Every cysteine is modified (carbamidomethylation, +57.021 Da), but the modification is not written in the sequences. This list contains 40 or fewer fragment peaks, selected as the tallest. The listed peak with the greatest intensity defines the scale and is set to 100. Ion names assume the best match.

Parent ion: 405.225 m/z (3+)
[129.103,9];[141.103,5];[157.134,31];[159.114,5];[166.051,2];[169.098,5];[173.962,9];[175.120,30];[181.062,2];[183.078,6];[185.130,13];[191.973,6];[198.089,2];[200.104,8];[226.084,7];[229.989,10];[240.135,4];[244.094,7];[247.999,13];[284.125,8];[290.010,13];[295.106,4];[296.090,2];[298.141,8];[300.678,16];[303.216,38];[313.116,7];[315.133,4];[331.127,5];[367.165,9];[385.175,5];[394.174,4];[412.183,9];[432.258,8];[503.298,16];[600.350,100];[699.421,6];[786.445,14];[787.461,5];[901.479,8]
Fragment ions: int. PA-CO at 141.10, a2 at 157.13, int. PA at 169.10, y1 at 175.12, b2 at 185.13, int. AQ at 200.10, int. QD at 244.09, int. PAE at 298.14, y5++ at 300.68, y2 at 303.22, int. QDS-H2O at 313.12, int. AQD at 315.13, int. QDS at 331.13, y3 at 432.26, y4 at 503.30, y5 at 600.35, y6 at 699.42, y7 at 786.45, y8 at 901.48
Possible identities:
#1 LAQDSVPAEKR	almost certain, 99%
Share of listed intensity explained: 71% | Bond coverage: 9 of 10 | Protein: Zinc finger imprinted 2 (ZIM2, Q9NZV7) | Location: 135-145 | Order taken from the database: L1-A2

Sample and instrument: Biological source: Homo sapiens. Fragmentation was carried out by HCD.